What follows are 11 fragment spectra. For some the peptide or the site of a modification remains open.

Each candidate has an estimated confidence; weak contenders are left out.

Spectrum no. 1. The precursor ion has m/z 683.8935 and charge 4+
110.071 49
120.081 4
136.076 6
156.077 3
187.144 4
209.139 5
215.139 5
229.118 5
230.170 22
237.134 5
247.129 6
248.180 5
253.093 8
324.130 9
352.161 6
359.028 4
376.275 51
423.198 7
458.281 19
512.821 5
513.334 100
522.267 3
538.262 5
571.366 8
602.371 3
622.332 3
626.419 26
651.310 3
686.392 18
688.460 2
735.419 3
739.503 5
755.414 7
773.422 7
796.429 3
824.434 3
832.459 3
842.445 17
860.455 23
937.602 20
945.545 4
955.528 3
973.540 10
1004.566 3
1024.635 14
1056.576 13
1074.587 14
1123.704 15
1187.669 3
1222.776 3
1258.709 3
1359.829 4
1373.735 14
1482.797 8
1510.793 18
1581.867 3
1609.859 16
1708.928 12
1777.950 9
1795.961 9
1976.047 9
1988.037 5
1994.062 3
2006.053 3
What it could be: {"(+229.16)-K(+100.02)LDSSITIADHVVSPTLIHK(+229.16)": "90%"}
Precursor error: -2.8 ppm
Species: Staphylococcus aureus
Order not shown by the fragments: P15-T16
Identified fragments: 376.28 y1+, 513.33 y2+, 626.42 y3+, 739.50 y4+, 937.60 y6+, 1024.64 y7+, 512.82 y7++, 1123.70 y8+, 1222.78 y9+, 1359.83 y10+, 458.28 b1+, 571.37 b2+, 686.39 b3+, 773.42 b4+, 860.46 b5+, 973.54 b6+, 1074.59 b7+, 1187.67 b8+, 1258.71 b9+, 1373.74 b10+, 1510.79 b11+, 1609.86 b12+, 1708.93 b13+, 1795.96 b14+, 1994.06 b16+, 755.41 b4-H2O+, 842.45 b5-H2O+, 955.53 b6-H2O+, 1056.58 b7-H2O+, 796.43 b12-H2O++, 1777.95 b14-H2O+, 1976.05 b16-H2O+, 832.46 a5+, 945.55 a6+, 1482.80 a11+, 1581.87 a12+, 187.14 internal-IT-CO, 209.14 internal-HV-CO, 215.14 internal-IT, 229.12 internal-LD, 237.13 internal-HV, 253.09 internal-DH, 324.13 internal-ADH, 352.16 internal-DHV, 423.20 internal-ADHV, 110.07 immonium H, 230.17 intact tag

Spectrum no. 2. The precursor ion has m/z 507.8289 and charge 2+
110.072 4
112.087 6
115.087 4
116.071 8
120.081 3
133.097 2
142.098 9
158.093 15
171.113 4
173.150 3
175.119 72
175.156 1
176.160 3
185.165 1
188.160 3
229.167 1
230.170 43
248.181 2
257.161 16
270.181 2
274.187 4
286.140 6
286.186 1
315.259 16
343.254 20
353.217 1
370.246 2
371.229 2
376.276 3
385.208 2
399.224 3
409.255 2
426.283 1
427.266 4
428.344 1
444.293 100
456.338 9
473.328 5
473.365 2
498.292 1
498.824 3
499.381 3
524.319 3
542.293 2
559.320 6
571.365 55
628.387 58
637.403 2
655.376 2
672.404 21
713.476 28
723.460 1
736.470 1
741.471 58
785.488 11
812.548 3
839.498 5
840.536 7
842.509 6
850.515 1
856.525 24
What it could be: {"(+229.16)-ILN(+0.98)GLVR": "99%"}
Precursor error: -0.4 ppm
Species: Staphylococcus aureus
Order not shown by the fragments: none
Identified fragments: 175.12 y1+, 274.19 y2+, 444.29 y4+, 559.32 y5+, 672.40 y6+, 343.25 b1+, 456.34 b2+, 571.37 b3+, 628.39 b4+, 741.47 b5+, 840.54 b6+, 158.09 y1-NH3+, 257.16 y2-NH3+, 370.25 y3-NH3+, 426.28 y4-H2O+, 427.27 y4-NH3+, 542.29 y5-NH3+, 655.38 y6-NH3+, 723.46 b5-H2O+, 315.26 a1+, 428.34 a2+, 713.48 a5+, 812.55 a6+, 498.82 precursor-H2O++, 171.11 internal-GL, 270.18 internal-GLV, 286.14 internal-LN(+0.98)G, 385.21 internal-N(+0.98)GLV, 399.22 internal-LN(+0.98)GL, 112.09 immonium R-NH3, 230.17 intact tag

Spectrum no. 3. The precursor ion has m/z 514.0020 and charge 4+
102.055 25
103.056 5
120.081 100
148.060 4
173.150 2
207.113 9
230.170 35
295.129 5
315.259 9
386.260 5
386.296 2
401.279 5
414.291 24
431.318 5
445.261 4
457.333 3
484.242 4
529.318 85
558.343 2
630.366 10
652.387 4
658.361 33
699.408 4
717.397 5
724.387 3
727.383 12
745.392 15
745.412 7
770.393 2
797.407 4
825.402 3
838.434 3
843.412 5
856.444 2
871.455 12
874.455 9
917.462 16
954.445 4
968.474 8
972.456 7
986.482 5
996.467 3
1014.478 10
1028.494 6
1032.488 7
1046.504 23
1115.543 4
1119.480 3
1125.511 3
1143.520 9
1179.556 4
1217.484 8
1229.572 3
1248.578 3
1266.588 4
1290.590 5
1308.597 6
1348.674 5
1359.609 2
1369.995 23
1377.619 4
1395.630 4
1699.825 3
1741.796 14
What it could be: {"(+229.16)-IADESFDGDALK(+229.16)FE + a calcium ion in place of two protons (+37.947 Da) (site open)": "90%"}
Species: Staphylococcus aureus
Identified fragments: 148.06 y1+, 295.13 y2+, 652.39 y3+, 1046.50 y7+, 1308.60 y9+, 1395.63 y10+, 414.29 b2+, 529.32 b3+, 658.36 b4+, 745.39 b5+, 1217.48 b9+, 972.46 y6-NH3+, 1028.49 y7-H2O+, 1143.52 y8-H2O+, 1290.59 y9-H2O+, 1377.62 y10-H2O+, 727.38 b5-H2O+, 874.46 b6-H2O+, 315.26 a1+, 386.30 a2+, 630.37 a4+, 717.40 a5+, 102.06 immonium E, 120.08 immonium F, 230.17 intact tag

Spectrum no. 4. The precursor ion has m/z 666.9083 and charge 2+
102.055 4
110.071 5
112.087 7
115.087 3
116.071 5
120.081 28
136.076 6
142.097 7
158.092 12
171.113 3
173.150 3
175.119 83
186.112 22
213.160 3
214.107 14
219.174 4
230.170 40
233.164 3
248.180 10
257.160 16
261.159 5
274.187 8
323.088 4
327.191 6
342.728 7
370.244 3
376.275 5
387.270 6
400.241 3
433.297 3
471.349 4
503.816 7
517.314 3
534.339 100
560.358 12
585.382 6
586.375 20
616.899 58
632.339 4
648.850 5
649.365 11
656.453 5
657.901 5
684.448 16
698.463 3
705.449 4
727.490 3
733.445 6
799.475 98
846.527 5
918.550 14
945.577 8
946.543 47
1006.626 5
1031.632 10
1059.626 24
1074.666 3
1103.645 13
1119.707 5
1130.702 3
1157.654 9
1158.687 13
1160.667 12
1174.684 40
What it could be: {"(+229.16)-ILK(+100.02)DFIVR": "90%"}
Precursor error: +0.4 ppm
Order not shown by the fragments: I1-K3
Identified fragments: 175.12 y1+, 274.19 y2+, 387.27 y3+, 534.34 y4+, 649.37 y5+, 684.45 b3+, 799.48 b4+, 400.24 b4++, 946.54 b5+, 1059.63 b6+, 1158.69 b7+, 158.09 y1-NH3+, 257.16 y2-NH3+, 370.24 y3-NH3+, 517.31 y4-NH3+, 632.34 y5-NH3+, 656.45 a3+, 918.55 a5+, 1031.63 a6+, 1130.70 a7+, 657.90 precursor-H2O++, 213.16 internal-IV, 233.16 internal-FI-CO, 261.16 internal-FI, 112.09 immonium R-NH3, 120.08 immonium F, 230.17 intact tag

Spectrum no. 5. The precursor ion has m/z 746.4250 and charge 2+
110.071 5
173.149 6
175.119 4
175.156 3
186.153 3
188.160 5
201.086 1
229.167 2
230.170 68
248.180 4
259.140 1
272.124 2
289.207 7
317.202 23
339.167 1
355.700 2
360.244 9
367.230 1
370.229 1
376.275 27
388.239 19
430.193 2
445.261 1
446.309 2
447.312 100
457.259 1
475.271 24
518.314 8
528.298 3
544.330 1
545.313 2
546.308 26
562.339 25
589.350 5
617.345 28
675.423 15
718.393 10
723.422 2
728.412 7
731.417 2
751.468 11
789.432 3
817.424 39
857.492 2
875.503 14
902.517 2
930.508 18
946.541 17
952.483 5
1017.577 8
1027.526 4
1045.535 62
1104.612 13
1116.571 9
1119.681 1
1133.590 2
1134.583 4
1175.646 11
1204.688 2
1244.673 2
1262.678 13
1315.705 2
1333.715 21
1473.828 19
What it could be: {"(+229.16)-SASAAEAIDAK(+229.16)": "99%"}
Precursor error: +0.6 ppm
Species: Staphylococcus aureus
Termini: one end was not made by the enzyme
Order not shown by the fragments: E6-A7
Identified fragments: 376.28 y1+, 447.31 y2+, 562.34 y3+, 675.42 y4+, 875.50 y6+, 946.54 y7+, 1017.58 y8+, 1104.61 y9+, 1175.65 y10+, 317.20 b1+, 388.24 b2+, 475.27 b3+, 546.31 b4+, 617.35 b5+, 817.42 b7+, 930.51 b8+, 1045.54 b9+, 1116.57 b10+, 544.33 y3-H2O+, 545.31 y3-NH3+, 857.49 y6-H2O+, 370.23 b2-H2O+, 457.26 b3-H2O+, 528.30 b4-H2O+, 1027.53 b9-H2O+, 289.21 a1+, 360.24 a2+, 518.31 a4+, 589.35 a5+, 789.43 a7+, 902.52 a8+, 201.09 internal-AE, 272.12 internal-AAE, 230.17 intact tag

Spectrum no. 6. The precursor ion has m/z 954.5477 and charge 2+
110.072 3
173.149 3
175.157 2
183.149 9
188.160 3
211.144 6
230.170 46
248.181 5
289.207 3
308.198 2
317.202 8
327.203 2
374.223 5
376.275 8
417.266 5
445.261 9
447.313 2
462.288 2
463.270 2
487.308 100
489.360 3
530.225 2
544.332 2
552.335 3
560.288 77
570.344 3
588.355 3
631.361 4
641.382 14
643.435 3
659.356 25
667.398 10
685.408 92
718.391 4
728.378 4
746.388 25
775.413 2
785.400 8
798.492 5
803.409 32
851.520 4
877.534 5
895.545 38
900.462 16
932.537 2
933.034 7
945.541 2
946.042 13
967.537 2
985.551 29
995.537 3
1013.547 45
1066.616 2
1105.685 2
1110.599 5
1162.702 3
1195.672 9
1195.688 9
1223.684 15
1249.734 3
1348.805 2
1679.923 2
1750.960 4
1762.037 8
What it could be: {"(+229.16)-SGADVSGPIPLPTE(-18.01)K(+229.16)": "90%"}
Precursor error: +2.0 ppm
Species: Staphylococcus aureus
Order not shown by the fragments: none
Identified fragments: 376.28 y1+, 487.31 y2+, 588.36 y3+, 685.41 y4+, 798.49 y5+, 895.55 y6+, 1105.69 y8+, 1162.70 y9+, 1249.73 y10+, 1348.81 y11+, 317.20 b1+, 374.22 b2+, 445.26 b3+, 560.29 b4+, 659.36 b5+, 746.39 b6+, 803.41 b7+, 900.46 b8+, 1013.55 b9+, 1110.60 b10+, 1223.68 b11+, 570.34 y3-H2O+, 667.40 y4-H2O+, 877.53 y6-H2O+, 728.38 b6-H2O+, 785.40 b7-H2O+, 995.54 b9-H2O+, 289.21 a1+, 417.27 a3+, 631.36 a5+, 718.39 a6+, 775.41 a7+, 985.55 a9+, 1195.69 a11+, 945.54 precursor-H2O++, 183.15 internal-PI-CO, 211.14 internal-PI, 308.20 internal-PIP, 230.17 intact tag

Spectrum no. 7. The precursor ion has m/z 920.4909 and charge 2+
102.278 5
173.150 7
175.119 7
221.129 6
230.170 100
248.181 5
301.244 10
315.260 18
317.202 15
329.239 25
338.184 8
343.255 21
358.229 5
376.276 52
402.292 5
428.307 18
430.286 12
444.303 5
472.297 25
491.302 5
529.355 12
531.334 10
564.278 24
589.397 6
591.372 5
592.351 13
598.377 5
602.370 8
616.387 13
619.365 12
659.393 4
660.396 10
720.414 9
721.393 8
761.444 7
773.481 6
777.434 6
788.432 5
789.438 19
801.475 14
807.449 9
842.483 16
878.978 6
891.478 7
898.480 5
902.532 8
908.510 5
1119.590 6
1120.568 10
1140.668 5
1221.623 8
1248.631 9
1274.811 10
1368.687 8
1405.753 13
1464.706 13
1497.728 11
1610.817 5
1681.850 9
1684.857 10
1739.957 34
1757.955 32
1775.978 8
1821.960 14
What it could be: {"(+229.16)-IEFTGNK(+100.02)ETDK(+229.16)": "90%"}
Precursor error: +0.3 ppm
Species: Staphylococcus aureus
Order not shown by the fragments: none
Identified fragments: 376.28 y1+, 491.30 y2+, 592.35 y3+, 721.39 y4+, 1120.57 y7+, 1221.62 y8+, 1368.69 y9+, 1497.73 y10+, 343.26 b1+, 472.30 b2+, 619.37 b3+, 720.41 b4+, 777.43 b5+, 891.48 b6+, 1119.59 b7+, 1248.63 b8+, 1464.71 b10+, 315.26 a1+, 444.30 a2+, 591.37 a3+, 230.17 intact tag

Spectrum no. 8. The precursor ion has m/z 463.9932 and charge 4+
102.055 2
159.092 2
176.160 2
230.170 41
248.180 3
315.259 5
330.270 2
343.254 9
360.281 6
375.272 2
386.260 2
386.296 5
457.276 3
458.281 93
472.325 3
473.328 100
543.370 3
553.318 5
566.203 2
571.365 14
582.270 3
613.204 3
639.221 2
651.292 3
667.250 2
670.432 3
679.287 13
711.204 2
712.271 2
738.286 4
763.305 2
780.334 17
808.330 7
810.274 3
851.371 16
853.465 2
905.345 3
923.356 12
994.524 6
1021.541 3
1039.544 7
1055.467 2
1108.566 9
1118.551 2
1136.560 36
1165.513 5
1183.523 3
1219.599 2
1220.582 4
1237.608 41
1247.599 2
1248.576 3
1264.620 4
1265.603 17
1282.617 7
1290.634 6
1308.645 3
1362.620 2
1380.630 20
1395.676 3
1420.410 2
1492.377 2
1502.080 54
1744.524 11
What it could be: {"(+229.16)-IDIVQWNEDPK(+229.16) with a calcium ion in place of two protons (+37.947 Da) (unlocalised)": "90%"}
Species: Staphylococcus aureus
Identified fragments: 473.33 y2+, 1055.47 y6+, 1183.52 y7+, 1395.68 y9+, 343.25 b1+, 458.28 b2+, 571.37 b3+, 670.43 b4+, 1265.60 b8+, 1380.63 b9+, 851.37 y5-H2O+, 1165.51 y7-H2O+, 1247.60 b8-H2O+, 1248.58 b8-NH3+, 1362.62 b9-H2O+, 315.26 a1+, 543.37 a3+, 1237.61 a8+, 159.09 immonium W, 230.17 intact tag

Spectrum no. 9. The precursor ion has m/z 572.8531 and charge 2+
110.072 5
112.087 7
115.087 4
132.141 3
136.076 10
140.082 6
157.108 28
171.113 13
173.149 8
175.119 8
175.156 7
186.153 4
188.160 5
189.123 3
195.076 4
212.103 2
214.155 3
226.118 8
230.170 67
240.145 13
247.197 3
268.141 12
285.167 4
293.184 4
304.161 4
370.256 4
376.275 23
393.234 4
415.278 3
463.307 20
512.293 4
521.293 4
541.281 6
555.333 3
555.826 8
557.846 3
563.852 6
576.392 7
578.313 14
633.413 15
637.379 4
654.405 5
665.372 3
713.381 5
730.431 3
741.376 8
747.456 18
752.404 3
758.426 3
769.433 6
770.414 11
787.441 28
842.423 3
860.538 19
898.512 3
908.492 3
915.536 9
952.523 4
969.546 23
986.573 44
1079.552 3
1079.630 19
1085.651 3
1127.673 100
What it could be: {"RQINGLSK(+229.16)": "99%"}
Precursor error: -0.9 ppm
Order not shown by the fragments: R1-Q2
Identified fragments: 376.28 y1+, 463.31 y2+, 576.39 y3+, 633.41 y4+, 747.46 y5+, 860.54 y6+, 285.17 b2+, 512.29 b4+, 769.43 b7+, 730.43 y5-NH3+, 268.14 b2-NH3+, 665.37 b6-NH3+, 752.40 b7-NH3+, 370.26 a3+, 563.85 precursor-H2O++, 112.09 immonium R-NH3, 230.17 intact tag

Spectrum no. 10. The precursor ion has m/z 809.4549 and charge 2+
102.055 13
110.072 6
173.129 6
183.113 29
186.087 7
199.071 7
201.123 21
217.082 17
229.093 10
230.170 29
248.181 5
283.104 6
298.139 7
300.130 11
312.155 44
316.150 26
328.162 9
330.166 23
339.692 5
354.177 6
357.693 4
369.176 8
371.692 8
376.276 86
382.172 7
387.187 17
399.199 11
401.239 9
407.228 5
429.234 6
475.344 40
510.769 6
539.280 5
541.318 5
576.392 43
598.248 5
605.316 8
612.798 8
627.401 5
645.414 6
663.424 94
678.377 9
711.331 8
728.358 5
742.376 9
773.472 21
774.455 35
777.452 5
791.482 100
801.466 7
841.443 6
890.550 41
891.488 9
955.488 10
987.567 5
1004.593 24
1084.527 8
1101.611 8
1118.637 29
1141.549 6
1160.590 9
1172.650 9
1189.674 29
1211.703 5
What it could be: {"ISEVANNVQSTVK(+229.16)": "99%"}
Precursor error: +1.0 ppm
Order not shown by the fragments: I1-S2
Identified fragments: 376.28 y1+, 475.34 y2+, 576.39 y3+, 663.42 y4+, 791.48 y5+, 890.55 y6+, 1004.59 y7+, 1118.64 y8+, 1189.67 y9+, 201.12 b2+, 330.17 b3+, 429.23 b4+, 728.36 b7+, 955.49 b9+, 645.41 y4-H2O+, 773.47 y5-H2O+, 774.46 y5-NH3+, 987.57 y7-NH3+, 1101.61 y8-NH3+, 1172.65 y9-NH3+, 183.11 b2-H2O+, 312.16 b3-H2O+, 711.33 b7-NH3+, 173.13 a2+, 401.24 a4+, 186.09 internal-AN, 199.07 internal-SE-H2O, 217.08 internal-SE, 229.09 internal-NN, 298.14 internal-SEV-H2O, 300.13 internal-ANN, 316.15 internal-SEV, 328.16 internal-NNV, 387.19 internal-SEVA, 399.20 internal-VANN, 102.06 immonium E, 230.17 intact tag

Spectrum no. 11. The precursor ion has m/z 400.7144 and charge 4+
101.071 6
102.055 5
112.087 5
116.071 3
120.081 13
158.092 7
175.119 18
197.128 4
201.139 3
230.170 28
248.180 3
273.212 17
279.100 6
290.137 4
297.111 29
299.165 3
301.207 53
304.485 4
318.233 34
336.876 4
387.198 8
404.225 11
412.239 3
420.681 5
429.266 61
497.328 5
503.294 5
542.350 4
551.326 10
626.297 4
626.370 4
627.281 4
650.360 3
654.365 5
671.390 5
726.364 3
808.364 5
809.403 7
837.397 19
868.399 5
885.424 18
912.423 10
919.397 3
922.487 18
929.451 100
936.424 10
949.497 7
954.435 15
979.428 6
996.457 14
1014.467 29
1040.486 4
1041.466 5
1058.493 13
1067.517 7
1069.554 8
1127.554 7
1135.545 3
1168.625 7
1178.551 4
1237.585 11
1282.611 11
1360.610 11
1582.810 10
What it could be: not identified

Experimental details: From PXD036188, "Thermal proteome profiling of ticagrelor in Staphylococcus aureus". Sampled organism(s): Staphylococcus aureus. Cleavage enzyme: trypsin. Instrument of acquisition: Q Exactive.